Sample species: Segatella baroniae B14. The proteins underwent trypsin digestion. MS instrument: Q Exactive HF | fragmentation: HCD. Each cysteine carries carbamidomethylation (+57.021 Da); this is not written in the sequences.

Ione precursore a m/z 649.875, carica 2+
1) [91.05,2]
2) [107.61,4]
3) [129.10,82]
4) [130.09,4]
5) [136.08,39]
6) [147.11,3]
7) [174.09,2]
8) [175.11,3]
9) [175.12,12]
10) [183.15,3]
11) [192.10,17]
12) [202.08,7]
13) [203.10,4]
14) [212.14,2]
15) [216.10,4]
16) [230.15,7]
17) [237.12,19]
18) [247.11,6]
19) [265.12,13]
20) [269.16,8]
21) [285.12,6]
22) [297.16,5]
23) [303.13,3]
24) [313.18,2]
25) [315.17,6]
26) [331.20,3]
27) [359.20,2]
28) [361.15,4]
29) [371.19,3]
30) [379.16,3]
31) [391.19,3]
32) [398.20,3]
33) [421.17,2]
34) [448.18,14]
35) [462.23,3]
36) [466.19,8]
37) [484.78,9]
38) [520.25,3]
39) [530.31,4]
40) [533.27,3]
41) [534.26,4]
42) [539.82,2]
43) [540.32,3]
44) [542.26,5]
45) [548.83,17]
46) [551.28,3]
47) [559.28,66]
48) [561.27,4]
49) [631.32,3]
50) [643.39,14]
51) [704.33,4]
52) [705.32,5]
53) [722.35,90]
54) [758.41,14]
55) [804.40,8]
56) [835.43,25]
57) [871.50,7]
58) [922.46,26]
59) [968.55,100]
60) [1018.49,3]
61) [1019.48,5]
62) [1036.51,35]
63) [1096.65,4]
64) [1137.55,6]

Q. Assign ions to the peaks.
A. y1 = 175.12 | y5 = 530.31 | y6 = 643.39 | y7 = 758.41 | y8 = 871.50 | y10 = 1096.65 | y10(2+) = 548.83 | b2 = 203.10 | b3 = 331.20 | b9 = 968.55 | b9(2+) = 484.78 | y7-NH3(2+) = 371.19 | y10-H2O(2+) = 539.82 | y10-NH3(2+) = 540.32 | b3-H2O = 313.18 | a2 = 175.11

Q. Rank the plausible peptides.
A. TTKPIDIQAGVR, 0.99
Probable co-eluting peptide: YTNSIYPASER [z=2] - b2 = 265.12 | b3 = 379.16 | y3 = 391.19 | y4 = 462.23 | b4 = 466.19 | y5 = 559.28 | y6 = 722.35 | y7 = 835.43 | y8 = 922.46 | y9 = 1036.51 | y10 = 1137.55